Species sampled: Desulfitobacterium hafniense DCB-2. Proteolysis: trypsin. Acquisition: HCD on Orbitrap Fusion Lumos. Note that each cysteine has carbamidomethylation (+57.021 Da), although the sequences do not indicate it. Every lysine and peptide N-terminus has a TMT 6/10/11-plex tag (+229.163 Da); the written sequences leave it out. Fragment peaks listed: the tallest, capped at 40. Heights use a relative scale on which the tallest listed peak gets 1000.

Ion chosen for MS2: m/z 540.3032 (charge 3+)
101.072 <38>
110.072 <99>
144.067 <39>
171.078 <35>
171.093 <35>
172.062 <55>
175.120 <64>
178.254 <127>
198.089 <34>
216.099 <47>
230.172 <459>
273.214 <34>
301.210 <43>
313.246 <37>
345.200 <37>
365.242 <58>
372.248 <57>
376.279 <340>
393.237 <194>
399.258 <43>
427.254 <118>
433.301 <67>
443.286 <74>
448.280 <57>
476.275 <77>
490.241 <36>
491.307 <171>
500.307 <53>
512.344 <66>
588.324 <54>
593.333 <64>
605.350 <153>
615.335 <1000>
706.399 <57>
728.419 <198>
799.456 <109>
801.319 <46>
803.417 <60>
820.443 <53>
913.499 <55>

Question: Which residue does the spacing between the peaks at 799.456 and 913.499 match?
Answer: It works out to 114.043, which fits asparagine (N) (residue mass 114.043).

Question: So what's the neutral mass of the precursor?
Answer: Mass (neutral) 1617.888 Da, computed as (m/z − 1.00728) × 3.

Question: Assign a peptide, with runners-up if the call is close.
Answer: AAAGDLANTNDK, probability 99%

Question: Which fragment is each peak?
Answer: {"198.09": "int. NT-H2O", "216.10": "int. NT", "230.17": "cleaved tag", "273.21": "a1", "301.21": "b1", "372.25": "b2", "376.28": "y1", "443.29": "b3", "491.31": "y2", "500.31": "b4", "588.32": "y3-NH3", "605.35": "y3", "615.34": "b5", "706.40": "y4", "728.42": "b6", "799.46": "b7", "803.42": "y5-NH3", "820.44": "y5", "913.50": "b8"}

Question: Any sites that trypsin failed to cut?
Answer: No missed sites.

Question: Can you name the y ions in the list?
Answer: y1, y2, y3, y4 and y5.

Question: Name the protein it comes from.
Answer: Transcriptional regulator, AraC family (Dhaf_3480, B8FQ37), residues 60 to 71.

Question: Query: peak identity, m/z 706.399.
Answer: You are looking at y4 at m/z 706.399, which corresponds to the last 4 residues (TNDK), charge 1+.